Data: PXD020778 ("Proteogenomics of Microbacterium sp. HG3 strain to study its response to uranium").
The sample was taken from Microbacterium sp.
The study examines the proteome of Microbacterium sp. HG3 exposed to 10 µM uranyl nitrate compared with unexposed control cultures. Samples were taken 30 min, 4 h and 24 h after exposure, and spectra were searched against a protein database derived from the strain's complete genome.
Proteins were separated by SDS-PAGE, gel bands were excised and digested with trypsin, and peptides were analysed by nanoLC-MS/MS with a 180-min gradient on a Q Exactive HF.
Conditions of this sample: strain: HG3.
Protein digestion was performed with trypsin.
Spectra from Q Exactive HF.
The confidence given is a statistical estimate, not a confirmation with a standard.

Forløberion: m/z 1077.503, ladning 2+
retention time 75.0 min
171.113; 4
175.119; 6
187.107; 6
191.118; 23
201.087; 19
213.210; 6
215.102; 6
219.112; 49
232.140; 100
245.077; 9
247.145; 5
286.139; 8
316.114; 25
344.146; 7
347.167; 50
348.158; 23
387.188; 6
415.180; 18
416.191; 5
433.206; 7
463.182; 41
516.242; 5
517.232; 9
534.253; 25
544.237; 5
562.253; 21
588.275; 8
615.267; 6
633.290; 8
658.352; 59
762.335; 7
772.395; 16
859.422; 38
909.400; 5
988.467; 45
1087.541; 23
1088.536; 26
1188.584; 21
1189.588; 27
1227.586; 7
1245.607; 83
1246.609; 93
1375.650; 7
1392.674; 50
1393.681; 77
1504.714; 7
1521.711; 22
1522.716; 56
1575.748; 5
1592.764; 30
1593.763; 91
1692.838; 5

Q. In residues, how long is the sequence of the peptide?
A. Peptide length = 20 residues.

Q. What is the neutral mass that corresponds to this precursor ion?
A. By the relation M = (m/z − 1.00728) × 2, M is 2152.991 Da.

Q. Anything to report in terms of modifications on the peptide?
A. No, there is none to report.

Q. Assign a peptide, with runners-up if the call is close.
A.
  FAEDVAEFGTVESNPTIDGR, probability 99%

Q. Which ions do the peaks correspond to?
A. 171.113 [internal-VA]; 175.119 [y1]; 187.107 [internal-DV-CO]; 191.118 [a2]; 201.087 [internal-AE]; 215.102 [internal-DV]; 219.112 [b2]; 232.140 [y2]; 245.077 [internal-ED]; 286.139 [internal-DVA]; 316.114 [internal-AED]; 344.146 [internal-EDV]; 347.167 [y3]; 348.158 [b3]; 387.188 [internal-GTVE]; 415.180 [internal-AEDV]; 463.182 [b4]; 534.253 [a5]; 544.237 [b5-H2O]; 562.253 [b5]; 633.290 [b6]; 658.352 [y6]; 762.335 [b7]; 772.395 [y7]; 859.422 [y8]; 909.400 [b8]; 988.467 [y9]; 1087.541 [y10]; 1088.536 [y10 isotope]; 1188.584 [y11]; 1189.588 [y11 isotope]; 1227.586 [y12-H2O]; 1245.607 [y12]; 1246.609 [y12 isotope]; 1375.650 [y13-NH3]; 1392.674 [y13]; 1393.681 [y13 isotope]; 1521.711 [y14]; 1592.764 [y15]